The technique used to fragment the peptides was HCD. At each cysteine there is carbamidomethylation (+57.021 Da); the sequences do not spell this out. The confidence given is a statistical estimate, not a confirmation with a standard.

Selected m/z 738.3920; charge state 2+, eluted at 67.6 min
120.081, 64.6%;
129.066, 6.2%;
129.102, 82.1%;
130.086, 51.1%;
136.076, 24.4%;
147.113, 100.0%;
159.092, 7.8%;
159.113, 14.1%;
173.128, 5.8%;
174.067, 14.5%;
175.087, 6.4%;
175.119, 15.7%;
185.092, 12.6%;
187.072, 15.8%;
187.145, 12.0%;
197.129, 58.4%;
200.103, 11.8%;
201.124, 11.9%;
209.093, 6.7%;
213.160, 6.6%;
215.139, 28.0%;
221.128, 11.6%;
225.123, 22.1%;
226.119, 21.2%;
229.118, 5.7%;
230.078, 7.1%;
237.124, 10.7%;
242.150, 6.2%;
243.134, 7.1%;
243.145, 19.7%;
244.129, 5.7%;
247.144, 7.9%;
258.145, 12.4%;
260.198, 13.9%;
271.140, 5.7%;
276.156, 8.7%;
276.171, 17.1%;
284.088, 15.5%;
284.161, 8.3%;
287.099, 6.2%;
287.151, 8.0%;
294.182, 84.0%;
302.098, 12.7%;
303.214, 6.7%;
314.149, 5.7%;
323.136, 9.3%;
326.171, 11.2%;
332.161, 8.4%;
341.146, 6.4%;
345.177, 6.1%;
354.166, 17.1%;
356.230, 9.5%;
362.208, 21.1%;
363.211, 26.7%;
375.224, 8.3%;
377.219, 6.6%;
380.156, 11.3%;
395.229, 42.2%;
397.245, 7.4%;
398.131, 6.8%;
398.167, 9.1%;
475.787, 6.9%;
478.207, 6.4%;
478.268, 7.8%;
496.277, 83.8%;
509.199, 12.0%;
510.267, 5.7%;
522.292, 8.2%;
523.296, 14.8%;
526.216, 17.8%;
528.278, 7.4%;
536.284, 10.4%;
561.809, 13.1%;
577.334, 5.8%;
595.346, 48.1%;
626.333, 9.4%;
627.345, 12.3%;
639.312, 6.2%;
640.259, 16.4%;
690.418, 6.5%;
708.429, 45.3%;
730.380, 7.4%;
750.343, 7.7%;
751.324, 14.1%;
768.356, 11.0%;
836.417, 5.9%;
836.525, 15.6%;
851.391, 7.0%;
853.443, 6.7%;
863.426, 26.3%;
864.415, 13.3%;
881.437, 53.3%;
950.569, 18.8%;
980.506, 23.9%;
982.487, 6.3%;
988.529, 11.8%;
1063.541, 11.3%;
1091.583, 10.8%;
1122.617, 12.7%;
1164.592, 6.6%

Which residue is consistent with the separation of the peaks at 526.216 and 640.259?
Spacing 114.043 -> asparagine (N), residue mass 114.043.

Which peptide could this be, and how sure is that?
[Gln->pyro-Glu]-QLEGDNKLVTTFK [0.99]

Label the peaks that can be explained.
y1: 147.113
y2: 294.182
y4: 496.277
y1-H2O: 129.102
imm(F): 120.081
a2: 197.129
b8: 881.437
y1-NH3: 130.086
y5: 595.346
y6: 708.429
y3: 395.229
int LE-CO: 215.139
b8-H2O: 863.426
b9: 980.506
b2: 225.123
int NK: 243.145
y8: 950.569
b5: 526.216
y2-H2O: 276.171
b3: 354.166
b6: 640.259
int EG: 187.072
y7: 836.525
int EGD-H2O: 284.088
b7-NH3: 751.324
b8-NH3: 864.415
y10^2+: 561.809
int EGD: 302.098
y10: 1122.617
int VT: 201.124
b10-H2O: 1063.541
a3: 326.171
b7: 768.356
int NKL: 356.230
y11^2+: 626.333
y4-H2O: 478.268
b7-H2O: 750.343
int LE: 243.134
int DN: 230.078
y8^2+: 475.787
a8: 853.443
int LV: 213.160
y3-H2O: 377.219
b11-H2O: 1164.592
y6-H2O: 690.418
int GDN: 287.099
y5-H2O: 577.334
int VT-CO: 173.128